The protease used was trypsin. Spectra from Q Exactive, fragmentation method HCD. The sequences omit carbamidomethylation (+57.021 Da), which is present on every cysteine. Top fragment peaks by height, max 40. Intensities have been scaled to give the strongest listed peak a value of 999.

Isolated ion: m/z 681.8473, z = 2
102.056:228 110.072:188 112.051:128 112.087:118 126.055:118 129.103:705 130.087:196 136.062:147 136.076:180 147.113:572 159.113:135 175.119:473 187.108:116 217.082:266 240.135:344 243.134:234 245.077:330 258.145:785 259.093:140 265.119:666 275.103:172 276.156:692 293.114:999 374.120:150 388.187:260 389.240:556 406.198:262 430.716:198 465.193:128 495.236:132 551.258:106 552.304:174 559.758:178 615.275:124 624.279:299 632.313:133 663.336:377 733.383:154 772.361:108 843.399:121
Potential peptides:
1. VSAEDKGTGNKEK - 99%
PTMs: none
Monoisotopic mass: 1361.6787 Da
Precursor mass error: +1.0 ppm
Explained intensity: 36%
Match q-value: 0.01
Assignments:
ion	m/z
imm(E)	102.06
y1-H2O	129.10
y1-NH3	130.09
y1	147.11
a2	159.11
b2	187.11
b3-H2O	240.14
b3	258.15
y2	276.16
y12++	632.31
y7	733.38